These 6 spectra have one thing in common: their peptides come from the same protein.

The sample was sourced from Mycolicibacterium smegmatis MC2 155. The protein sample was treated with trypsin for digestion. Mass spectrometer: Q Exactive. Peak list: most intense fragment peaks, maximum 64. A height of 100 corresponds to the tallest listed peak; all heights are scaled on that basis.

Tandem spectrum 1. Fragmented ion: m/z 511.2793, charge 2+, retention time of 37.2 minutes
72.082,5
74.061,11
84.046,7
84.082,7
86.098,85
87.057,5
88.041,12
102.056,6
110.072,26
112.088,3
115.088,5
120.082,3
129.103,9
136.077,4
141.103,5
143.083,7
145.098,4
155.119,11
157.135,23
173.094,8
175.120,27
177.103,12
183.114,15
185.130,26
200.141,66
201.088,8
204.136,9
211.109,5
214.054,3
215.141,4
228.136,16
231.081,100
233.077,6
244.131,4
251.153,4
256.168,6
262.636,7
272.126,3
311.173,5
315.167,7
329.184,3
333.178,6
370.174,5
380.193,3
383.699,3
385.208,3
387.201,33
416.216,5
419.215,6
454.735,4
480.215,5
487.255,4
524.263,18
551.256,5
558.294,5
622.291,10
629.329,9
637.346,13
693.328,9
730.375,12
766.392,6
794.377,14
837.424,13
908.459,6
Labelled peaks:
175.120: y1 +R
387.201: y3 +PD
524.263: y4 +H
262.636: y4(2+)
637.346: y5 +L
766.392: y6 +E
383.699: y6(2+)
837.424: y7 +A
419.215: y7(2+)
908.459: y8 +A
454.735: y8(2+)
185.130: b2 +LA
256.168: b3 +A
385.208: b4 +E
370.174: y3-17
157.135: a2
272.126: internal AAE
380.193: internal ELH
84.046: Imm-E-18
86.098: Imm-L/I
88.041: Imm-D
102.056: Imm-E
110.072: Imm-H
112.088: Imm-R-17
Putative peptide: LAAELHPDR (confident)
Probably co-isolated: NLTAAAM[+15.9949]EGK [z=2] - y2 204.136, b2 228.136, b3 329.184, y3 333.178, y4 480.215, y5 551.256, y6 622.291, y7 693.328, y8 794.377

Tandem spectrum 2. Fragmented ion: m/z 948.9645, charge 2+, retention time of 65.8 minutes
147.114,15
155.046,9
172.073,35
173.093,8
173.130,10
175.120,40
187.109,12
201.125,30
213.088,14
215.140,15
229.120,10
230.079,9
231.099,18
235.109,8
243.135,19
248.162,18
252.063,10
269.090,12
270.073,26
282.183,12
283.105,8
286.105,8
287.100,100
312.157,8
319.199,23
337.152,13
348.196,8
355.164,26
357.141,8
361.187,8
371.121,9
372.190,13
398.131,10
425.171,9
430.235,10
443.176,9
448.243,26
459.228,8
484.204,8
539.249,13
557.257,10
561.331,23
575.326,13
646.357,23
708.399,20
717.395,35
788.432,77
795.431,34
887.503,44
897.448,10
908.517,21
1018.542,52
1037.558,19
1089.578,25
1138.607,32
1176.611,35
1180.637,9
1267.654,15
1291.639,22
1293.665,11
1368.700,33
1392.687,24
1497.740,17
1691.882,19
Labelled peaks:
147.114: y1 +K
248.162: y2 +T
319.199: y3 +A
448.243: y4 +E
561.331: y5 +L
708.399: y6 +F
795.431: y7 +S
908.517: y8 +L
1037.558: y9 +E
1138.607: y10 +T
1267.654: y11 +E
1368.700: y12 +T
1497.740: y13 +E
172.073: b2 +GN
287.100: b3 +D
430.235: y4-18
155.046: b2-17
269.090: b3-18
270.073: b3-17
348.196: internal LSF
Putative peptide: GNDLETETELSFLEATK (confident)

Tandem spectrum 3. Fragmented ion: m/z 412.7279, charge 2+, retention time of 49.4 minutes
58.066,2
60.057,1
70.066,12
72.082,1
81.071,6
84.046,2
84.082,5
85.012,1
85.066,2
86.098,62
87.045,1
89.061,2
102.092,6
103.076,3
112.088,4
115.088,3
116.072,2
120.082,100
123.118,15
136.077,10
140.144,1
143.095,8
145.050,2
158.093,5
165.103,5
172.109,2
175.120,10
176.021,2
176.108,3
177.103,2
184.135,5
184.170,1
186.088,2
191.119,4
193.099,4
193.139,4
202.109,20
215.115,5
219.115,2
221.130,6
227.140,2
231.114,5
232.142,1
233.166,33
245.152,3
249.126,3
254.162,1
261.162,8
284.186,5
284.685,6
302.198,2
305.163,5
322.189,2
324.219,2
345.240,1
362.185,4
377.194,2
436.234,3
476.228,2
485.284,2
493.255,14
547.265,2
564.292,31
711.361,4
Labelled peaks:
175.120: y1 +R
232.142: y2 +G
436.234: y4 +GF
493.255: y5 +G
564.292: y6 +A
711.361: y7 +F
261.162: b2 +LF
158.093: y1-17
215.115: y2-17
362.185: y3-17
476.228: y5-17
547.265: y6-17
233.166: a2
186.088: internal AGG
191.119: internal FA-28
219.115: internal FA
86.098: Imm-L/I
112.088: Imm-R-17
120.082: Imm-F
Putative peptide: LFAGGFGR (confident)

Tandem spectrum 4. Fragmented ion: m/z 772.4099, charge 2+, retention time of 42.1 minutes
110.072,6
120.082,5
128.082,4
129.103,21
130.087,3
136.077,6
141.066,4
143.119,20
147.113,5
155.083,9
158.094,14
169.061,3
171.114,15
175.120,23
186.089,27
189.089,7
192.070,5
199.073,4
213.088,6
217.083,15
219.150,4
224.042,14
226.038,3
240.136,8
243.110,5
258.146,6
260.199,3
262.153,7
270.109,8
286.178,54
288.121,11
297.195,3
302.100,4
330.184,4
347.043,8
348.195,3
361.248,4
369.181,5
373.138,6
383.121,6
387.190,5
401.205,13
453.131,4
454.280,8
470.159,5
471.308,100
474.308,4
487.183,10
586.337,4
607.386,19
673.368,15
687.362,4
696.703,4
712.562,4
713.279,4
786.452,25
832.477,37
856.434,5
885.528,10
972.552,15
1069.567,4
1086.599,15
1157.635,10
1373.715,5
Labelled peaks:
175.120: y1 +R
471.308: y4 +PAK
586.337: y5 +D
673.368: y6 +S
786.452: y7 +L
885.528: y8 +V
972.552: y9 +S
1086.599: y10 +N
1157.635: y11 +A
1373.715: y13 +SE
687.362: y13(2+)
171.114: b2 +AV
258.146: b3 +S
387.190: b4 +E
158.094: y1-17
454.280: y4-17
1069.567: y10-17
240.136: b3-18
369.181: b4-18
143.119: a2
186.089: internal AN
189.089: internal SE-28
199.073: internal SE-18
213.088: internal DP
217.083: internal SE
270.109: internal SEA-18
288.121: internal SEA
297.195: internal PAK
Putative peptide: AVSEANSVLSDPAKR (confident)

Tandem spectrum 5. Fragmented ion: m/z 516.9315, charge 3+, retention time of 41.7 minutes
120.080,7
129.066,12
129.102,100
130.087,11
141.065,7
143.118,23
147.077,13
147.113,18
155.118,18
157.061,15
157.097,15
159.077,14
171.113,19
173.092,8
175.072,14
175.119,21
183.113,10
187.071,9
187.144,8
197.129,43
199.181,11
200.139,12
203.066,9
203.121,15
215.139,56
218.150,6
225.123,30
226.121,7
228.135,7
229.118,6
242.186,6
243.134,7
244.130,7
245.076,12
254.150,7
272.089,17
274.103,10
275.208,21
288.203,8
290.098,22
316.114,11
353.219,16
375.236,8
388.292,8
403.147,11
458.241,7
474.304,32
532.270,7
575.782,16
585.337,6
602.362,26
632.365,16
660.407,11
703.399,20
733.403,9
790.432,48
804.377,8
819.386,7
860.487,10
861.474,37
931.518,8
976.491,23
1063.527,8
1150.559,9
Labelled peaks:
147.113: y1 +K
275.208: y2 +K
388.292: y3 +I
632.365: y5 +DE
703.399: y6 +A
790.432: y7 +S
861.474: y8 +A
976.491: y9 +D
1063.527: y10 +S
532.270: y10(2+)
1150.559: y11 +S
575.782: y11(2+)
243.134: b2 +EL
129.102: y1-18
130.087: y1-17
225.123: b2-18
215.139: a2
226.121: internal GVS-18
244.130: internal GVS
272.089: internal SSD-18
274.103: internal SDA
290.098: internal SSD
316.114: internal ADE
403.147: internal SADE
Putative peptide: ELGVSSDASADEIKK (confident)

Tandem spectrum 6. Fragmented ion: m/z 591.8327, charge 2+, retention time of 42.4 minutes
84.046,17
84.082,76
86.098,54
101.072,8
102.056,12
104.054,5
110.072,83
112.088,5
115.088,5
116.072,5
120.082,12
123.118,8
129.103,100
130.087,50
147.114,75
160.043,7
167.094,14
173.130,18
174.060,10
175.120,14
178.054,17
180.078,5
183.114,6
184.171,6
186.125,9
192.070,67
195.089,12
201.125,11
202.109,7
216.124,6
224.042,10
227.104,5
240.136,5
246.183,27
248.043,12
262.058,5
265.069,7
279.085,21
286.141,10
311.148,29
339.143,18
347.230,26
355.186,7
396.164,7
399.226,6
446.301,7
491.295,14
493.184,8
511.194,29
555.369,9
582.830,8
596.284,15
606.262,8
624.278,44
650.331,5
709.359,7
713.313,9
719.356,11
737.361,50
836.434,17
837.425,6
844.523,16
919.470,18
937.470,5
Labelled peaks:
147.114: y1 +K
246.183: y2 +V
347.230: y3 +T
446.301: y4 +V
844.523: y8
491.295: y9(2+) +H
339.143: b4
396.164: b5 +G
511.194: b6 +D
624.278: b7 +L
737.361: b8 +L
836.434: b9 +V
937.470: b10 +T
129.103: y1-18
130.087: y1-17
493.184: b6-18
606.262: b7-18
719.356: b8-18
919.470: b10-18
311.148: a4
596.284: a7
582.830: precursor-18(2+)
167.094: internal GH-28
173.130: internal VT-28
183.114: internal VT-18
195.089: internal GH
201.125: internal VT
286.141: internal GDL
399.226: internal GDLL
84.082: Imm-K-17
86.098: Imm-L/I
110.072: Imm-H
Putative peptide: SGGHGDLLVTVK (confident)

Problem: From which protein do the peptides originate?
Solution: Chaperone protein DnaJ (dnaJ, A0QQD0).

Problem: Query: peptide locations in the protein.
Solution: ELGVSSDASADEIKK (14-28), LAAELHPDR (33-41), AVSEANSVLSDPAKR (53-67), LFAGGFGR (76-83), GNDLETETELSFLEATK (142-158), SGGHGDLLVTVK (342-353).

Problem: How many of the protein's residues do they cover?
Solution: 19% coverage, from 76 of 390 residues.